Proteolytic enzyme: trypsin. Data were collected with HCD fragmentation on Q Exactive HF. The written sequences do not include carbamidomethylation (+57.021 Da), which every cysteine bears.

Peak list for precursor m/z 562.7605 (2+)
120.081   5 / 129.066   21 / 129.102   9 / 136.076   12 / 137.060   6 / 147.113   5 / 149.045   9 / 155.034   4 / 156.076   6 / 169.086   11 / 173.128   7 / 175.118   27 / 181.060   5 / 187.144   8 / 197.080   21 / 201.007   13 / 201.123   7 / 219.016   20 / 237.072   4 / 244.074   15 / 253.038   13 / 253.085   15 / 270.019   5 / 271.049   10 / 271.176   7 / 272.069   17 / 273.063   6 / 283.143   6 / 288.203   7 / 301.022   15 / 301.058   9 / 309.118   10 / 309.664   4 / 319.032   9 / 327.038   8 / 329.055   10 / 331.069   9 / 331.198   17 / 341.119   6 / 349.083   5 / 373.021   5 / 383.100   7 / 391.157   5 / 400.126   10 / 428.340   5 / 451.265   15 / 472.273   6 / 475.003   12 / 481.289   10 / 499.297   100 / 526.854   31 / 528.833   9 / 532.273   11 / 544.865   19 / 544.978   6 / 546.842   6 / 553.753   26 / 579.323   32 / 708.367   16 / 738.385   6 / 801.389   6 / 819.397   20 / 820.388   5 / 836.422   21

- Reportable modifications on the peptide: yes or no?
  No.

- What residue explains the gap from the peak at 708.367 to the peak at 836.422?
  The difference is 128.055, which corresponds to glutamine (Q), residue mass 128.059.

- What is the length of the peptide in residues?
  The peptide is 9 residues long.

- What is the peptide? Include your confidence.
  QCQEGAYLR [99%]

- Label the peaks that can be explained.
  136.076 immonium Y
175.118 y(1)
271.176 y(2)-NH3
272.069 b(2)-NH3
288.203 y(2)
400.126 b(3)-NH3
451.265 y(3)
553.753 prec-H2O²⁺
579.323 y(5)
708.367 y(6)
819.397 y(7)-NH3
836.422 y(7)

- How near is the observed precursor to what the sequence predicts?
  Calc. m/z 562.7613, error -1.4 ppm.

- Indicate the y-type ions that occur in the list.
  y1, y2, y3, y5, y6 and y7.